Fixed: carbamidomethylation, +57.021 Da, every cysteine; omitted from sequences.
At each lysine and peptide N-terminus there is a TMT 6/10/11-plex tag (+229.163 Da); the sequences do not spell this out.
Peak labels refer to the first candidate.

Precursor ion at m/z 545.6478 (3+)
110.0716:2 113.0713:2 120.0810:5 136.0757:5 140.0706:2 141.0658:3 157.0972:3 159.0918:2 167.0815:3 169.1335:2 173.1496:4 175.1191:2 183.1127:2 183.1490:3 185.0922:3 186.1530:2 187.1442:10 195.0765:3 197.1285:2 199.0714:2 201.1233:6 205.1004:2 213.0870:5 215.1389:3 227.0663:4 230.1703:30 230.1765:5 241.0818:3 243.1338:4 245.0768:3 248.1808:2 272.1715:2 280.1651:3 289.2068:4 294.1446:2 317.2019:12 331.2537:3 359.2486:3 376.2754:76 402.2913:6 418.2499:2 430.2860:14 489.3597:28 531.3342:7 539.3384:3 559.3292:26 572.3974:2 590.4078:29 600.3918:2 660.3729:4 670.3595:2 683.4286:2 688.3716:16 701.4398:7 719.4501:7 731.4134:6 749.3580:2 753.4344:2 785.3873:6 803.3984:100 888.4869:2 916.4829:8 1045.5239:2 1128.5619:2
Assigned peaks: 376.2754 [y1 +K] | 489.3597 [y2 +L] | 590.4078 [y3 +T] | 719.4501 [y4 +E] | 317.2019 [b1 +S] | 430.2860 [b2 +L] | 559.3292 [b3 +E] | 688.3716 [b4 +E] | 803.3984 [b5 +D] | 916.4829 [b6 +L] | 1045.5239 [b7 +E] | 359.2486 [y1-17] | 572.3974 [y3-18] | 701.4398 [y4-18] | 670.3595 [b4-18] | 785.3873 [b5-18] | 1128.5619 [b8-18] | 289.2068 [a1] | 402.2913 [a2] | 531.3342 [a3] | 660.3729 [a4] | 888.4869 [a6] | 187.1442 [int TL-28] | 197.1285 [int TL-18] | 215.1389 [int TL] | 227.0663 [int ED-18] | 243.1338 [int LE] | 245.0768 [int ED] | 230.1703 [tag ion]
Top hit: SLEEDLETLK (confidence 0.99)
Modified residues: only the fixed ones | Calculated mass: 1633.9180 Da | Share of listed intensity explained: 81% | Source protein: Nestin (NES, P48681) | Species: Homo sapiens | Neutral mass: 1633.922 Da

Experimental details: Sample source (organism): Homo sapiens. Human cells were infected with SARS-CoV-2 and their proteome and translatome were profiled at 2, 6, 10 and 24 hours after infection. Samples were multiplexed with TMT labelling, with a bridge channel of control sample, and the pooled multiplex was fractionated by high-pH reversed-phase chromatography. The sample: run type: fraction series; material: cells; fraction: 2. Proteins were proteolysed with trypsin. Measured on Q Exactive HF (HCD).